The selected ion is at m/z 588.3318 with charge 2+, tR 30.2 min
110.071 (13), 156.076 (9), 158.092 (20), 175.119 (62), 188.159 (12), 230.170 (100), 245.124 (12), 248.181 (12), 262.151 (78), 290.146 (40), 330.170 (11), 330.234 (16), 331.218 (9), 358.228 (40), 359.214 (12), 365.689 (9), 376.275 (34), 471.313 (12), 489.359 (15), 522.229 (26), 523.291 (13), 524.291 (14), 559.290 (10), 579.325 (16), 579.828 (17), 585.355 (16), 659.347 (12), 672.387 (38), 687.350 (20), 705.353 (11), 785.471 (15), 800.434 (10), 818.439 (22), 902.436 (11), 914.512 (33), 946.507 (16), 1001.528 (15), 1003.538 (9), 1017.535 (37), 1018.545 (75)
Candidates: {"(tmt)-QINSLESR": 0.99}
Precursor mass error: -1.6 ppm | Cleavages seen: 7 of 7 | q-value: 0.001 | Taxon: Mus musculus | Precursor neutral mass: 1174.649 Da
Assigned peaks: 158.092 [y1-NH3], 175.119 [y1], 230.170 [tag ion], 245.124 [y2-NH3], 262.151 [y2], 330.234 [a1], 358.228 [b1], 471.313 [b2], 579.325 [prec-H2O++], 579.828 [prec-H2O++ M+1], 585.355 [b3], 672.387 [b4], 705.353 [y6], 785.471 [b5], 818.439 [y7], 914.512 [b6]

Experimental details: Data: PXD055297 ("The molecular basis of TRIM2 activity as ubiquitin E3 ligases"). The study covers Homo sapiens and Mus musculus. Protein digestion was performed with trypsin. Dissociation method: HCD.